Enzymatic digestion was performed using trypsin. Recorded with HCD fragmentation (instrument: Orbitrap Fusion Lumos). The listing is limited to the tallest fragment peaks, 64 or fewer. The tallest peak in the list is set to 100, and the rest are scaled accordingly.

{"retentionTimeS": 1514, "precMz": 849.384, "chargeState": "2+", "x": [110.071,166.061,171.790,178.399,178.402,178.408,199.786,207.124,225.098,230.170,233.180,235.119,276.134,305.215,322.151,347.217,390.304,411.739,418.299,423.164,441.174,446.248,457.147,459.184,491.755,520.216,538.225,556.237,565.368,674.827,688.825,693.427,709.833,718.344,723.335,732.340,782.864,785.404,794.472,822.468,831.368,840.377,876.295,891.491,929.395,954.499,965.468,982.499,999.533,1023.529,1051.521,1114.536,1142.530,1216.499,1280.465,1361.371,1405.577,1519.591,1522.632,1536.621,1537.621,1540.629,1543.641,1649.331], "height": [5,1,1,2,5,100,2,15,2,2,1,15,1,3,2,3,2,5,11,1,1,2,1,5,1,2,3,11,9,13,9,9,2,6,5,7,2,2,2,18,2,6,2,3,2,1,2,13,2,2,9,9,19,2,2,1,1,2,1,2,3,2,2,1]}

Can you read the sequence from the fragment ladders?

The precursor ion (m/z 849.384, charge 2+) has a neutral mass of 1696.753 Da.

y ions: C-terminus first, starting mass water plus a proton (19.018):
y(n) 459.184: +440.166 = unidentified residues
y(n) 556.237: +97.053 = P
y(n) 876.295: +320.058 = possibly C(+57.02) + C(+57.02)
y(n) 1280.465: +404.170 = unidentified residues
Difference between MH+ and the last y ion: 417.30 = L/I with the terminal +304.21

Here is the b series, read from the N-terminus and starting from a proton (1.007):
b1 418.299: +417.292 = L/I with the terminal +304.21
b2 565.368: +147.069 = F
b3 693.427: +128.059 = Q
b4 822.468: +129.041 = E
b5 982.499: +160.031 = C(+57.02)
b6 1142.530: +160.031 = C(+57.02)

These steps get as far as [+304.2071]-LFQEC[+57.0215]C[+57.0215]P<gap 440.166>, leaving the gaps open. Each L may be isoleucine.

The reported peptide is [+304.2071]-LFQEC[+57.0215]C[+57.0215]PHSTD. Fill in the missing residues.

Gap 440.166 -> HSTD (440.166)
Calculated mass 1696.751 Da; observed 1696.753 Da.

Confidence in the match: near certain, 99%
Fragment annotation: 459.184 is y4, 556.237 is y5, 876.295 is y7, 1280.465 is y10, 418.299 is b1, 565.368 is b2, 693.427 is b3, 822.468 is b4, 982.499 is b5, 1142.530 is b6, 688.825 is b8(2+), 732.340 is b9(2+), 782.864 is b10(2+), 441.174 is y4-H2O, 538.225 is y5-H2O, 965.468 is b5-NH3, 723.335 is b9-H2O(2+), 390.304 is a1, 794.472 is a4, 954.499 is a5, 1114.536 is a6, 840.377 is parent-H2O(2+), 322.151 is int. PHS, 110.071 is imm(H), 305.215 is cleaved tag